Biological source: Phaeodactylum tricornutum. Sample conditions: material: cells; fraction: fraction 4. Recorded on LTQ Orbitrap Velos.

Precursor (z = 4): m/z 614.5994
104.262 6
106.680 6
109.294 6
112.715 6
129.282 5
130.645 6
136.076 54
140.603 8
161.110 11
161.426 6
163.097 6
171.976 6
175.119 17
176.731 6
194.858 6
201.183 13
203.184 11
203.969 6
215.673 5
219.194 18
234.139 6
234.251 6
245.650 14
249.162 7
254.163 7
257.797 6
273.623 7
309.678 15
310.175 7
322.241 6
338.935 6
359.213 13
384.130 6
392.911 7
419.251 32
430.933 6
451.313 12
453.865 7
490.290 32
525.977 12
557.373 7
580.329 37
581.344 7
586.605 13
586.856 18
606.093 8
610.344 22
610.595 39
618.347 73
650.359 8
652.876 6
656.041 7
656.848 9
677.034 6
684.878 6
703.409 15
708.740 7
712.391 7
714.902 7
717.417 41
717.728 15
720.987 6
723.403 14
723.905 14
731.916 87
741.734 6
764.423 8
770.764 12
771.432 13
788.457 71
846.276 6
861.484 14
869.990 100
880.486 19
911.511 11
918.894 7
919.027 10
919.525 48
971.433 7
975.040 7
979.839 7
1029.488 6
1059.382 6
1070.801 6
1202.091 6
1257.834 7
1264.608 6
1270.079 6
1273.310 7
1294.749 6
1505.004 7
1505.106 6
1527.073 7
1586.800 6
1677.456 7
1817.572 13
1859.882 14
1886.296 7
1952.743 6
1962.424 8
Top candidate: (+304.21)-NAQVYIGTEK(+304.21)SERPVR (almost certain)
Modified residues: an iTRAQ 8-plex tag on the N-terminus and an iTRAQ 8-plex tag on K10
Theoretical neutral mass: 2454.3804 Da
Explained intensity: 56%
Observed mass: 2454.368 Da
Annotation: 136.076 imm Y, 175.119 y(1), 254.163 internal RP, 419.251 b(1), 490.290 b(2), 525.977 y(11)(3+), 580.329 y(12)(3+), 610.344 precursor-NH3(4+), 610.595 precursor-NH3(4+) 13C, 618.347 b(3), 652.876 y(8)(2+), 656.041 y(14)(3+), 703.409 y(9)(2+), 717.417 b(4), 723.403 y(10)-NH3(2+), 723.905 y(10)-NH3(2+) 13C, 731.916 y(10)(2+), 788.457 y(11)(2+), 861.484 y(12)-NH3(2+), 869.990 y(12)(2+), 880.486 b(5), 919.525 y(13)(2+), 975.040 y(14)-NH3(2+)